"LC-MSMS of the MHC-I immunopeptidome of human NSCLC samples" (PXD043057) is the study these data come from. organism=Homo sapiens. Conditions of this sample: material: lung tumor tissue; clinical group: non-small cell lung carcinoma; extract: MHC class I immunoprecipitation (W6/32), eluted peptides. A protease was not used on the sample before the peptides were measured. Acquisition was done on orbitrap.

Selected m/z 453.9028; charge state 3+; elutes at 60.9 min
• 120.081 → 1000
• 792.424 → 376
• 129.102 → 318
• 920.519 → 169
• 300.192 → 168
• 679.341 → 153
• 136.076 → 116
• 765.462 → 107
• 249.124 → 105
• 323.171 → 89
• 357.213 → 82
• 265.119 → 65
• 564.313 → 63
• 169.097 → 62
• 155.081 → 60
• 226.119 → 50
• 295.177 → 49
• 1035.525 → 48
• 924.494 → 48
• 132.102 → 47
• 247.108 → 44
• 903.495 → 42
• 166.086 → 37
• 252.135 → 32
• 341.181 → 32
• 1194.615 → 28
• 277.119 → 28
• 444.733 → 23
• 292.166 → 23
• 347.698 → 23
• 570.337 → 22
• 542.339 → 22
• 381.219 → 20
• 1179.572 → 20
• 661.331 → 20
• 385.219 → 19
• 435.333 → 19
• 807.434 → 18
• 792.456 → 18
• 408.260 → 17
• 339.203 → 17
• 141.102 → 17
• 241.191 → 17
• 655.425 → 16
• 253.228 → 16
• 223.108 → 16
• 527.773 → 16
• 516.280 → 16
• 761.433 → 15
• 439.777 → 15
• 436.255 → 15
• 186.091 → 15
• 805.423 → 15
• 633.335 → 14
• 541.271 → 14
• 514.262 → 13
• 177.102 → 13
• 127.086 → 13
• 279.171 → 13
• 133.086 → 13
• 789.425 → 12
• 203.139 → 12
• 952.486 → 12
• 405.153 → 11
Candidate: FEYKLDREFL
Match probability: 99%
Precursor error: -0.4 ppm | Backbone bonds with an ion: 8 of 9 | Source protein: Nebulin (NEB, P20929) | Position in protein: 7281-7290 | Order not fixed by the main ion series: F1-E2
Marked peaks:
F immonium	120.081
y1	132.102
Y immonium	136.076
a2	249.124
b2	277.119
y2	279.171
internal YK	292.166
b5++	341.181
internal KLD	357.213
internal LDR	385.219
internal LDRE	514.262
b8++	541.271
y4	564.313
y5-H2O	661.331
y5	679.341
y6	792.424
y7-NH3	903.495
y7	920.519
a7	924.494
b7	952.486
y9-H2O	1194.615